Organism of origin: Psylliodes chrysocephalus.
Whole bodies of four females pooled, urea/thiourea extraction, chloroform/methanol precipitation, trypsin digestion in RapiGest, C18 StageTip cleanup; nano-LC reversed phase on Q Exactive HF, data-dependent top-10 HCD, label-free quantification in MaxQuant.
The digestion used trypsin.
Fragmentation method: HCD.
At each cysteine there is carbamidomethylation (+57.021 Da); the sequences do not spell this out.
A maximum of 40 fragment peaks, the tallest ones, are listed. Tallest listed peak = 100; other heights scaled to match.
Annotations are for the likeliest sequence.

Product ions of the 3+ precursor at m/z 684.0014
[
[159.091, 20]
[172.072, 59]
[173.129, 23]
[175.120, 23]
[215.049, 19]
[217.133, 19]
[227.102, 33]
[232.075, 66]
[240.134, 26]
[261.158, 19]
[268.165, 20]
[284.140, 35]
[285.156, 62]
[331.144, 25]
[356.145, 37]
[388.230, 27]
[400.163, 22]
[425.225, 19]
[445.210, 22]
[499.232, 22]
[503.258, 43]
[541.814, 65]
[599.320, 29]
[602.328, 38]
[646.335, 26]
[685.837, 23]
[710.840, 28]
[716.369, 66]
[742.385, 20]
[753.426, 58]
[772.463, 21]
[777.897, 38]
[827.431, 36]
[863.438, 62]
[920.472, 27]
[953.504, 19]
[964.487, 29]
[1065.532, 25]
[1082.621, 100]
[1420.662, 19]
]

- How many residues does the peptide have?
  18 residues.

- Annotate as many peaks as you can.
  175.120 → y1
232.075 → b2
331.144 → b3
356.145 → int. PEE
388.230 → y3
400.163 → b4-H2O
499.232 → b5-H2O
503.258 → y4
602.328 → y5
710.840 → y12(2+)
716.369 → y6
863.438 → y7
964.487 → y8
1065.532 → y9
1420.662 → y12

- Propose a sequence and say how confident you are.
  ACVSVLPEETTFNVDNVR
P(correct): 0.99

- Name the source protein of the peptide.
  T-complex protein 1 subunit theta (PSYICH_LOCUS4085, A0A9P0CHY5), residues 186 to 203.